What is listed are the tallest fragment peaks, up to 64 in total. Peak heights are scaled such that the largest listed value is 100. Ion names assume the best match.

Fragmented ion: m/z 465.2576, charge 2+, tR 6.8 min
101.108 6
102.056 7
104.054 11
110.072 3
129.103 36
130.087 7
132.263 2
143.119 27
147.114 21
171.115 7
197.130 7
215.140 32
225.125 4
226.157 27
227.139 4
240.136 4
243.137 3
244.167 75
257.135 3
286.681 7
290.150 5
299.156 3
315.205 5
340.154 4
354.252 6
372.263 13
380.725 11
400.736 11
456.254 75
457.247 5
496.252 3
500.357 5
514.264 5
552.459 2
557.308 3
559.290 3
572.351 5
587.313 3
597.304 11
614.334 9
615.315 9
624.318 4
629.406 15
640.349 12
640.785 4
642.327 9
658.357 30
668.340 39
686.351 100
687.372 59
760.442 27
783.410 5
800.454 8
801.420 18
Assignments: 101.11 is immonium K; 102.06 is a1; 129.10 is y1-H2O; 130.09 is y1-NH3; 147.11 is y1; 215.14 is a2; 225.13 is b2-H2O; 226.16 is y2-H2O; 227.14 is y2-NH3; 243.14 is b2; 244.17 is y2; 286.68 is y5 2+; 299.16 is b5-H2O 2+; 315.21 is y3; 340.15 is b3-H2O; 400.74 is y7 2+; 456.25 is prec-H2O 2+; 496.25 is b4-H2O; 514.26 is b4; 572.35 is y5; 597.30 is b5-H2O; 615.32 is b5; 658.36 is a6; 668.34 is b6-H2O; 686.35 is b6; 783.41 is b7
Ranked matches:
#1 EIDRTAPK	very high, 99%
Modifications: none
Molecular formula: C39H68N12O14
Theoretical neutral mass: 928.4978 Da
Mass error: +3.1 ppm
Share of listed intensity explained: 65%
Bonds covered: 7 of 7
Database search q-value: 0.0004
Neutral mass: 928.501 Da
Order taken from the database: none

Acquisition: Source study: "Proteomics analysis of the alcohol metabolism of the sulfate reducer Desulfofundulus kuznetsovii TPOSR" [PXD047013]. The sample was taken from Desulfofundulus sp. TPOSR. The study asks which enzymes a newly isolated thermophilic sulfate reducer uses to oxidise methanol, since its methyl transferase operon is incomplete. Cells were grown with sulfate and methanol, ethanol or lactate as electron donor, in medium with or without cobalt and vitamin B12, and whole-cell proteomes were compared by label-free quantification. Digestion: trypsin. Spectra were acquired by HCD fragmentation; the instrument was Orbitrap Exploris 480.